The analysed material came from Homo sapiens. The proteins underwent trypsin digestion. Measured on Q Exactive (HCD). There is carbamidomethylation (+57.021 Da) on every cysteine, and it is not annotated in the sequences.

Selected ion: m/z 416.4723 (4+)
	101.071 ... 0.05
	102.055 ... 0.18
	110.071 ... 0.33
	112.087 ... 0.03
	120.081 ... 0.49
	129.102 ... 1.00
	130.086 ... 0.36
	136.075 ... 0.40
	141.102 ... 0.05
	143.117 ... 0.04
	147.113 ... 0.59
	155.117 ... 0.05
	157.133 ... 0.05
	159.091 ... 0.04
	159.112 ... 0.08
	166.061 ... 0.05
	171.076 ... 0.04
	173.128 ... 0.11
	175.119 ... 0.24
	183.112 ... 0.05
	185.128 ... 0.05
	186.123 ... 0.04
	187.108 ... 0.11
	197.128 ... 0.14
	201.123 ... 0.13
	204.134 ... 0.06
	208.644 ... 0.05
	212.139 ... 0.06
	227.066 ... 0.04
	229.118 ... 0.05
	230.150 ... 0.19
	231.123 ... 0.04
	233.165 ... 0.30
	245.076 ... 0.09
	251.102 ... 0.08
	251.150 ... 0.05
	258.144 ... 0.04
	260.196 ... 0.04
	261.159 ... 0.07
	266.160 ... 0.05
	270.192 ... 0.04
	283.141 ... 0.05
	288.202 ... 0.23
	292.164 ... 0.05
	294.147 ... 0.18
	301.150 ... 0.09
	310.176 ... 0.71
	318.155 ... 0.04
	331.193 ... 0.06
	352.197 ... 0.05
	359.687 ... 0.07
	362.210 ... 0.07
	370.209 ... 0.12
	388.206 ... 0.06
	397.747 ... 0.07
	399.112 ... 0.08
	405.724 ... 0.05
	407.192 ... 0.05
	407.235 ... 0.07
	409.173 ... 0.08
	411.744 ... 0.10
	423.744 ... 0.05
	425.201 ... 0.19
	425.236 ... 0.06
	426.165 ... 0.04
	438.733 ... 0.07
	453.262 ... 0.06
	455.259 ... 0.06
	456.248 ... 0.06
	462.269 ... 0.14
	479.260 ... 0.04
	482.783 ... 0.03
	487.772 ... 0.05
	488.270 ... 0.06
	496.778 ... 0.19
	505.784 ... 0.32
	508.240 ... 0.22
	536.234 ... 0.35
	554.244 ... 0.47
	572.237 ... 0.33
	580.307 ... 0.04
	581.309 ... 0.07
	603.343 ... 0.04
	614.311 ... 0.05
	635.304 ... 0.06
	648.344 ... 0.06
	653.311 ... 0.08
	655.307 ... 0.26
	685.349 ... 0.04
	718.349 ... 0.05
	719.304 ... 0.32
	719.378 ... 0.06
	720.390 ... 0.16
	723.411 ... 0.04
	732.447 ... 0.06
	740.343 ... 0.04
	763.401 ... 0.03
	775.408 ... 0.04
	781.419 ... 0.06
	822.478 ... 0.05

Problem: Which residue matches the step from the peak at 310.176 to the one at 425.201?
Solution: That is a gap of 115.025, so it matches aspartate (D) (residue mass 115.027).

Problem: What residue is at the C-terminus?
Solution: It is lysine (K).

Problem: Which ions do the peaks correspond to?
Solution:
- y1, 147.113
- y2, 310.176
- y3, 425.201
- y4, 554.244
- y5, 653.311
- y6, 740.343
- y13(2+), 781.419
- b2, 230.150
- b6, 723.411
- b6(2+), 362.210
- b7, 822.478
- b7(2+), 411.744
- b8(2+), 462.269
- b9(2+), 505.784
- y1-18, 129.102
- y1-17, 130.086
- y2-18, 292.164
- y3-18, 407.192
- y4-18, 536.234
- y5-18, 635.304
- y5-18(2+), 318.155
- b2-18, 212.139
- b8-18(2+), 453.262
- b9-18(2+), 496.778
- immonium E, 102.055
- immonium H, 110.071
- immonium Y, 136.075

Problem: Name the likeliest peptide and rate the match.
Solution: TKHKLDVTSVEDYK - 99%

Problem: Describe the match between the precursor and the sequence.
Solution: Calculated m/z: 416.4729; error: -1.4 ppm.

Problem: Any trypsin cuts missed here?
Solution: Yes, 2: after K2 and K4.

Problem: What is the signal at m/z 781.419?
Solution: What appears at m/z 781.419 is y13(2+), namely the last 13 residues (KHKLDVTSVEDYK), charge 2+.

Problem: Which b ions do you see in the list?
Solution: b2, b6, b7, b8 and b9.